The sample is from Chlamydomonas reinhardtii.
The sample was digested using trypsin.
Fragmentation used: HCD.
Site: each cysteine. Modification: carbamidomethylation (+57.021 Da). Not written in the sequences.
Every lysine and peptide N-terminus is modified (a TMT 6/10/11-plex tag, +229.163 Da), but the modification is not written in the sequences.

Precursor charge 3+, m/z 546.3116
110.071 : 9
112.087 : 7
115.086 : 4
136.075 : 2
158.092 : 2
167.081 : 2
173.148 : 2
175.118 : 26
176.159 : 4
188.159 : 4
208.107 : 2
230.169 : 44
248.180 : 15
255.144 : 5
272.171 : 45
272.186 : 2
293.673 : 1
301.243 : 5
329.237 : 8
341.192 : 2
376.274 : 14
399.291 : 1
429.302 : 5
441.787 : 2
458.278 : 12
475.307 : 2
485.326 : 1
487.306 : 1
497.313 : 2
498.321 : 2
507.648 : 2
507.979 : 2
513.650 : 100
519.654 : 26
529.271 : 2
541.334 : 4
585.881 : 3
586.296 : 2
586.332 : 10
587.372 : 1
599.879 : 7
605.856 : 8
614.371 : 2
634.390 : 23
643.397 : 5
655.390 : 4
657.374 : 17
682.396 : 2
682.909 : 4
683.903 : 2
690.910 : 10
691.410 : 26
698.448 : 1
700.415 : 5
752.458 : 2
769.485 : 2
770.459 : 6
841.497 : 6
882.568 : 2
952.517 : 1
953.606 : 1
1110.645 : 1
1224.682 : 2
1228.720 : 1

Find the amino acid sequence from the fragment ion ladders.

Precursor m/z 546.3116, charge 3+, neutral mass 1635.913 Da.

Take a proton (1.007) as the start and read the b series from the N-terminus:
b1 329.237: +328.230 = V with the terminal +229.16
b2 458.278: +129.041 = E
b3 586.332: +128.054 = Q
b4 657.374: +71.042 = A
b5 770.459: +113.085 = L/I
b6 841.497: +71.038 = A
Delta (MH+ - H2O - last b): 777.41 = unidentified residues

Result: VEQALA[777.41], incomplete where a mass is shown. L stands for leucine or isoleucine, which have the same mass.

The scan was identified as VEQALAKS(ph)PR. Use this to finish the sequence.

K(tmt)S(ph)PR weighs 777.410, for the gap of 777.41.
Whole peptide: calculated 1635.912 Da, measured 1635.913.

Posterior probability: 0.99
Fragment ions: Imm-R-NH3 at 112.09 | y(1)-NH3 at 158.09 | y(1) at 175.12 | whole tag at 230.17 | y(2)-NH3 at 255.14 | y(2) at 272.17 | a(1) at 301.24 | b(1) at 329.24 | y(3)-H3PO4 at 341.19 | internal AK at 429.30 | y(6)-H3PO4^2+ at 441.79 | b(2) at 458.28 | parent-H3PO4^3+ at 513.65 | y(8)-H3PO4^2+ at 541.33 | b(3) at 586.33 | b(7)^2+ at 599.88 | y(9)-H3PO4^2+ at 605.86 | b(8)-H3PO4^2+ at 634.39 | b(4) at 657.37 | b(9)-H3PO4^2+ at 682.91 | y(4)-H3PO4 at 698.45 | y(5)-H3PO4 at 769.49 | b(5) at 770.46 | b(6) at 841.50 | y(6)-H3PO4 at 882.57 | y(7)-H3PO4 at 953.61